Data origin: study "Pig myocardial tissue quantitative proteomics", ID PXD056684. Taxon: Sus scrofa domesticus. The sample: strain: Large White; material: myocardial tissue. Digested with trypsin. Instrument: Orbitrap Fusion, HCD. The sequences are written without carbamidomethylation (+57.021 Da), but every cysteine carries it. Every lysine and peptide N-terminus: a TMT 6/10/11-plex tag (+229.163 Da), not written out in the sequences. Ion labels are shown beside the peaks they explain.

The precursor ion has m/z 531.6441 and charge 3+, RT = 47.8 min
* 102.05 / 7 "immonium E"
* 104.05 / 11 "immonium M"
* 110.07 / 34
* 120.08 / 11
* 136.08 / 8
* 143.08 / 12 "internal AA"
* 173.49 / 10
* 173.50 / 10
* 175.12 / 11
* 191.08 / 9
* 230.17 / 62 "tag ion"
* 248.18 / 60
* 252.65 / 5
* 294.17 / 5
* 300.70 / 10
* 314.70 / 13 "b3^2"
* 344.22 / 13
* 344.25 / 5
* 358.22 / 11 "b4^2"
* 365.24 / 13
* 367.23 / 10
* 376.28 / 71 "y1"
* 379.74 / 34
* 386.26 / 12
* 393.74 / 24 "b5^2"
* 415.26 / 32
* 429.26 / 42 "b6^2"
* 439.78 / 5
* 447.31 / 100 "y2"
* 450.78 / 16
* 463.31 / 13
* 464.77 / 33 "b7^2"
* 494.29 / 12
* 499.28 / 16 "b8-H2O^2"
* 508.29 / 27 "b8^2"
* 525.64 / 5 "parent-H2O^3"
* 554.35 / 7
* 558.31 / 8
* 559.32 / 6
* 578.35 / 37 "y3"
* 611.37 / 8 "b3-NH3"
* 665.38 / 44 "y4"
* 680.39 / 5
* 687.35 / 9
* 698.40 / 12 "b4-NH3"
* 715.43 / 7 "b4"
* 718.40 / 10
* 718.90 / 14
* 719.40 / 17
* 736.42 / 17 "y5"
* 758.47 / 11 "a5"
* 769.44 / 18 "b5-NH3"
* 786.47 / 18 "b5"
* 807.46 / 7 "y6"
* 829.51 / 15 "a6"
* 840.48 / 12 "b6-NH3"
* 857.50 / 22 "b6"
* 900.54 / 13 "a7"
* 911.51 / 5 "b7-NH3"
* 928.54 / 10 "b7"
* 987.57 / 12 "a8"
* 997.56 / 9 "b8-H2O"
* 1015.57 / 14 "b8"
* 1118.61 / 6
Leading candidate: RLESAAASMAK, firm, 99%
Modifications: only the fixed ones; Molecular formula: C62[13C]8H123N17[15N]2O20S; Mass error: -1.1 ppm; Share of listed intensity explained: 63%; Bonds covered: 8 of 10; Species: Sus scrofa; Measured neutral mass: 1591.910 Da